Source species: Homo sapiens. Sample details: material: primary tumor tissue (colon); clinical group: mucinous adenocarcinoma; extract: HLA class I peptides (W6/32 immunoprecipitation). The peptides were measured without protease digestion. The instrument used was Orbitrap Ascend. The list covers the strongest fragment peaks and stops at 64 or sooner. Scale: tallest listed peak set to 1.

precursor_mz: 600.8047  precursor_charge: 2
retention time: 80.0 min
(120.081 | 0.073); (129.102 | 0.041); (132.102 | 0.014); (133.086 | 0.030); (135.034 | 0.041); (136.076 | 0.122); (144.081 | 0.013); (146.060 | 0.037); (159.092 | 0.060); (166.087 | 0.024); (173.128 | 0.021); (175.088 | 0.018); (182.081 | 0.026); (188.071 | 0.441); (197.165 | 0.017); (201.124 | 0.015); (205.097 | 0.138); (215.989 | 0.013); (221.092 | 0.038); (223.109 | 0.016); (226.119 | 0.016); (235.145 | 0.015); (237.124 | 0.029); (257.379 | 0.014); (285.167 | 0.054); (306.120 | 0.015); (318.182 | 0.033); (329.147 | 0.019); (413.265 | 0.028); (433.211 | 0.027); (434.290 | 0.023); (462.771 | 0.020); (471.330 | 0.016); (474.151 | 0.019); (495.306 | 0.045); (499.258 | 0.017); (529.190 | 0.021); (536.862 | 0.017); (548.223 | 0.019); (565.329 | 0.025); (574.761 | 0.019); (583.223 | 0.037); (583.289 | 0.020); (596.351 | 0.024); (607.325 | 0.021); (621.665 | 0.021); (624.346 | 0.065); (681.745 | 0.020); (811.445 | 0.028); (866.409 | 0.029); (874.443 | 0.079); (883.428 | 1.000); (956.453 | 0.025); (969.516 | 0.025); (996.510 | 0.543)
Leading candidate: RQPLEGSDLW
P(correct): 99%
Mods: none; Matched intensity: 57%; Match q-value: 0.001; Source protein: Multidrug resistance-associated protein 1 (ABCC1, P33527); Protein positions: 233-242; Species: Homo sapiens
Peak identities:
ion	m/z
immonium W	159.092
y1	205.097
int. QP	226.119
b2	285.167
y2	318.182
y3	433.211
b4	495.306
a5	596.351
b5-NH3	607.325
b5	624.346
b8-NH3	866.409
b8	883.428
b9	996.510